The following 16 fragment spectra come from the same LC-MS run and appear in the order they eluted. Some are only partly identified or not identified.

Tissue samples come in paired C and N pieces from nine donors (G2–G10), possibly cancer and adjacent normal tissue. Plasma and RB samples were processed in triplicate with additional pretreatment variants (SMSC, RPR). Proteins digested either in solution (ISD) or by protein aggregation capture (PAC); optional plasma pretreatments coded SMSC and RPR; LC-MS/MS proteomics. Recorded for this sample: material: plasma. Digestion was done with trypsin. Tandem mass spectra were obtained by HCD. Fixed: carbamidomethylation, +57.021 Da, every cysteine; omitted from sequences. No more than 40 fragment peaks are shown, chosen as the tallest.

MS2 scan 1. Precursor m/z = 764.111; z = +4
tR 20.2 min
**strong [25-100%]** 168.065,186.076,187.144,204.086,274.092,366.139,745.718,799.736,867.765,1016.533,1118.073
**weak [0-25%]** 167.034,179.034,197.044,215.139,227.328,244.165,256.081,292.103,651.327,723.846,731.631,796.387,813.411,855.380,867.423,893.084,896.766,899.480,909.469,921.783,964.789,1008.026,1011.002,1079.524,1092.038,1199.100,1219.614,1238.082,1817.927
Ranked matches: unidentified

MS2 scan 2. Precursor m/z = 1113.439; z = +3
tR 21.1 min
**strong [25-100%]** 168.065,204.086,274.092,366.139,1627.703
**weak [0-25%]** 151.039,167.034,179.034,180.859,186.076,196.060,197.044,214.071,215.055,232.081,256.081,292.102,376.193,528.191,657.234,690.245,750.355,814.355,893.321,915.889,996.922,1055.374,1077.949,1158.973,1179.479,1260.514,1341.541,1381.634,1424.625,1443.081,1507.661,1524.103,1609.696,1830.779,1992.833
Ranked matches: unidentified

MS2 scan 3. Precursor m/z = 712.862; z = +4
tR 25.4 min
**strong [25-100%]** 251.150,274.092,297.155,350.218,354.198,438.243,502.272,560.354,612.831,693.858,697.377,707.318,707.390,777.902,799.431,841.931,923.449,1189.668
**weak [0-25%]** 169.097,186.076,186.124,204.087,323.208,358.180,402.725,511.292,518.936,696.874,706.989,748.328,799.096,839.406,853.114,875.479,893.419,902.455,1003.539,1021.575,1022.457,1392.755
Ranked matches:
1) LHVPLM[Oxidation]PAQPAPPKPQPTTR, carrying O-linked sugar of composition HexNAc1Hex1NeuAc1 (+656.228 Da) at an undetermined site	probable, 90%
Marked peaks:
  707.390 b6
  297.155 int PAQ
  354.198 b6++
  502.272 b9++
  438.243 b8++
  799.431 Y1+++ 13C
  560.354 b5
  251.150 b2
  350.218 b3
  274.092 NeuAc-H2O oxonium
  1189.668 y11
  169.097 int PA
  358.180 int PLM[Oxidation]
  323.208 int PPK
  402.725 b7++
  186.076 HexNAc-H2O oxonium
  799.096 Y1+++
  1003.539 b9
  875.479 b8
  1021.575 y9
  204.087 HexNAc oxonium
  511.292 y9++

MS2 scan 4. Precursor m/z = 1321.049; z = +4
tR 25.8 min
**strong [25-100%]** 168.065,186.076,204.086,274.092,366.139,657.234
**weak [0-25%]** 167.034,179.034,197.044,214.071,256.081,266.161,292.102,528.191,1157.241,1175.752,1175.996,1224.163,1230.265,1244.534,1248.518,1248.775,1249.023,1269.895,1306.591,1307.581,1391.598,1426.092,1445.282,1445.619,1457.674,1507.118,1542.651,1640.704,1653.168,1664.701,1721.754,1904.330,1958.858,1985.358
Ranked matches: unidentified

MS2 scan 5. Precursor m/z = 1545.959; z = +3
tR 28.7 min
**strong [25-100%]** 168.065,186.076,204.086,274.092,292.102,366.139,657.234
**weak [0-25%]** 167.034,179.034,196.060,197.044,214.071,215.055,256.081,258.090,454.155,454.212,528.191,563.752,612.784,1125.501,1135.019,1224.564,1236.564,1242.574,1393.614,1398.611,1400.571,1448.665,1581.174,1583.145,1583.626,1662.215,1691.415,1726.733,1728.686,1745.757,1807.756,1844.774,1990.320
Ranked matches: none found

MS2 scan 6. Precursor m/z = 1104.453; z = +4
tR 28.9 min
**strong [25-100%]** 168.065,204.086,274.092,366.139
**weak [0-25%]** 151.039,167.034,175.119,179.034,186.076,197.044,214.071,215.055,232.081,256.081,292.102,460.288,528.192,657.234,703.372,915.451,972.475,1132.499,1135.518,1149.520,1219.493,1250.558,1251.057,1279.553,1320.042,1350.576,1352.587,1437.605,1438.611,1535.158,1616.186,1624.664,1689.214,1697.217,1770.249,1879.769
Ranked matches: no peptide assigned

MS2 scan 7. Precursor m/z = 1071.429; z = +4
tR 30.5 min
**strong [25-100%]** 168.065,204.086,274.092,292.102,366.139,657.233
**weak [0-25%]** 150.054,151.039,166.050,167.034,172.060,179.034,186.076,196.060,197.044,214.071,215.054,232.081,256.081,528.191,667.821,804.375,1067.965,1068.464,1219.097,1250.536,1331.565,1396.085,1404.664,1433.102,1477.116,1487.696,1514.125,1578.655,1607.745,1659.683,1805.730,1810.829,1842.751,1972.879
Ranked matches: unidentified

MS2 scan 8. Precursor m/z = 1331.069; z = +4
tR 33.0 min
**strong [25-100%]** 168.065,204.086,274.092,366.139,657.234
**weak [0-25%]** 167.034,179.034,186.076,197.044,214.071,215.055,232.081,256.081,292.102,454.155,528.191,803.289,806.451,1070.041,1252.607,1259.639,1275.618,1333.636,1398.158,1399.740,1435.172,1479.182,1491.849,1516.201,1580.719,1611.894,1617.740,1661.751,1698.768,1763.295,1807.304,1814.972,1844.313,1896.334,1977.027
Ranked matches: unknown

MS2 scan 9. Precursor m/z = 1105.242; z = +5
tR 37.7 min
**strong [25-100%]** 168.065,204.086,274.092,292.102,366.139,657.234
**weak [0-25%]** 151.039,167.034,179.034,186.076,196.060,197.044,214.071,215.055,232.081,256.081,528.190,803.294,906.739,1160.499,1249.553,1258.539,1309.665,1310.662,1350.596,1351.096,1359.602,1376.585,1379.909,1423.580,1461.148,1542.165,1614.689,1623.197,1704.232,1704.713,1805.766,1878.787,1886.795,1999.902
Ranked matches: unassigned

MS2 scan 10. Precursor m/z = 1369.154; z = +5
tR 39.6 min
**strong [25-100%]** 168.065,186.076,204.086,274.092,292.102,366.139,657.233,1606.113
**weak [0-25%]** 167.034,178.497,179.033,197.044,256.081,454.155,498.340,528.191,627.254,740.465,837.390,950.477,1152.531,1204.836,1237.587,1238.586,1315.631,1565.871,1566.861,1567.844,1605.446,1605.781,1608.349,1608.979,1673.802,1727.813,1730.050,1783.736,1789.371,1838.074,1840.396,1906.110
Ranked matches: none found

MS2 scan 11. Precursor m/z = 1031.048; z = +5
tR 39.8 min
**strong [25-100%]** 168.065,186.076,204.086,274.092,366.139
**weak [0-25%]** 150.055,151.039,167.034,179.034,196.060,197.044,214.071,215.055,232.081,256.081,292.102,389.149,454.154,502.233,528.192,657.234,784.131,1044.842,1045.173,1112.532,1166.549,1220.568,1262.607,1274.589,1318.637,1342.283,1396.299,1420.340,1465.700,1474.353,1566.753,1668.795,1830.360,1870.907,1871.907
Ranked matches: not identified

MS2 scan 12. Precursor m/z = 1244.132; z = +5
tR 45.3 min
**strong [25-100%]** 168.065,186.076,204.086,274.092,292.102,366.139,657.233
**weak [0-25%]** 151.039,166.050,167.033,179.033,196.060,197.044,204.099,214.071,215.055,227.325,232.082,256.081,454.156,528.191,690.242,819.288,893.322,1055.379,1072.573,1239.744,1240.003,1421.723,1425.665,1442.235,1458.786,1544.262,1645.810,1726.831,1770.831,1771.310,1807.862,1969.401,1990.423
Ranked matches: unassigned

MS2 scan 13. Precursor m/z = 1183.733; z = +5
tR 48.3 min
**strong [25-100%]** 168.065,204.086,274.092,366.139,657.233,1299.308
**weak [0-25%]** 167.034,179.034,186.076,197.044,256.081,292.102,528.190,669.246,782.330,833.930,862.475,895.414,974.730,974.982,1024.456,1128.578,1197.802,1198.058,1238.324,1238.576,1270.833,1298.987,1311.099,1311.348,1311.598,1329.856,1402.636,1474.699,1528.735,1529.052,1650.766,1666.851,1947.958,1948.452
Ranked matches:
1) ADTHDEILEGLNFNLTEIPEAQIHEGFQELLR plus an N-glycan near 2223 Da; its composition is open	probable, 90%
Marked peaks:
  204.086 HexNAc oxonium
  366.139 HexHexNAc oxonium
  168.065 HexNAc-2H2O oxonium
  186.076 HexNAc-H2O oxonium
  833.930 y14++
  1666.851 y14
  1948.452 Y1++ 13C
  669.246 b6
  782.330 b7
  528.190 Hex2HexNAc oxonium
  862.475 y7
  1128.578 y9
  1024.456 b9
  895.414 b8
  1474.699 Y4+++
  1947.958 Y1++

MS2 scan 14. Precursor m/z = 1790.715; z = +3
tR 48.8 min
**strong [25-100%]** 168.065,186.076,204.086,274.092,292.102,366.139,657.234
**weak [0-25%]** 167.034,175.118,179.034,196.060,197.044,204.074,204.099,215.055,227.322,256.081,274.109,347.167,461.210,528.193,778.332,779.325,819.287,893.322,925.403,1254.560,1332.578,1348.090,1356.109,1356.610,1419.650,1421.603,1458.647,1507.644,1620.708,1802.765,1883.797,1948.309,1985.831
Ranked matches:
1) QLEEFLN[Glycan:HexNAc5Hex6NeuAc3]QSSPFYFWMNGDR isolated at M+1	probable, 90%
Marked peaks:
  204.086 HexNAc oxonium
  366.139 HexHexNAc oxonium
  657.234 HexHexNAcNeuAc oxonium
  168.065 HexNAc-2H2O oxonium
  274.092 NeuAc-H2O oxonium
  186.076 HexNAc-H2O oxonium
  292.102 NeuAc oxonium
  1356.610 Y1++ 13C
  528.193 Hex2HexNAc oxonium
  1332.578 y10
  1356.109 Y1++
  778.332 y6
  347.167 y3
  925.403 y7
  175.118 y1
  461.210 y4
  1254.560 Y0++

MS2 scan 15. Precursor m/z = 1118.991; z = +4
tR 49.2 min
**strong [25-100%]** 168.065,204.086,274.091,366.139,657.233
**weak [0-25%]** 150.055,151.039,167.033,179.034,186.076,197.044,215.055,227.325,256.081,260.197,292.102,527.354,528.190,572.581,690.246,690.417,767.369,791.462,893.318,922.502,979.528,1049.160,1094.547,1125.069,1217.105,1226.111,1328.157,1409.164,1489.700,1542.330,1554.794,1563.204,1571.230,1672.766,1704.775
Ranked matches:
1) AFITNFSM[Oxidation]IIDGMTYPGIIK with an N-glycan of about 2223 Da, composition not settled, taking the precursor as the M+2 isotope peak	probable, 90%
Marked peaks:
  204.086 HexNAc oxonium
  366.139 HexHexNAc oxonium
  168.065 HexNAc-2H2O oxonium
  186.076 HexNAc-H2O oxonium
  527.354 y5
  1226.111 Y1++
  528.190 Hex2HexNAc oxonium
  690.417 y6
  1489.700 Y4++
  1094.547 y10
  979.528 y9
  260.197 y2
  1554.794 y14
  791.462 y7
  1704.775 b15-NH3
  922.502 y8

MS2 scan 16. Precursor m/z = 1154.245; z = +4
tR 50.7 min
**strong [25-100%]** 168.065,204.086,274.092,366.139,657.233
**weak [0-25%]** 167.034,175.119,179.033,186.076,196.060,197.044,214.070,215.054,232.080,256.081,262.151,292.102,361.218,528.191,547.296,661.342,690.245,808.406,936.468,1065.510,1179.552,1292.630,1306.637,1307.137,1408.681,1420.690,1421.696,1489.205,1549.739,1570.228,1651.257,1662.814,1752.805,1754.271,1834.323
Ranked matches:
1) MLN[Glycan:HexNAc4Hex5NeuAc2]TSSLLEQLNEQFNWVSR	probable, 90%
Marked peaks:
  204.086 HexNAc oxonium
  366.139 HexHexNAc oxonium
  274.092 NeuAc-H2O oxonium
  168.065 HexNAc-2H2O oxonium
  657.233 HexHexNAcNeuAc oxonium
  186.076 HexNAc-H2O oxonium
  292.102 NeuAc oxonium
  1307.137 Y1++ 13C
  1306.637 Y1++
  528.191 Hex2HexNAc oxonium
  1570.228 Y4++
  262.151 y2
  1179.552 y9
  1651.257 Y5++
  1549.739 y12
  661.342 y5
  1662.814 y13
  1489.205 Y3++
  361.218 y3
  1292.630 y10
  1421.696 y11 13C
  936.468 y7
  1420.690 y11
  808.406 y6
  175.119 y1
  547.296 y4
  1065.510 y8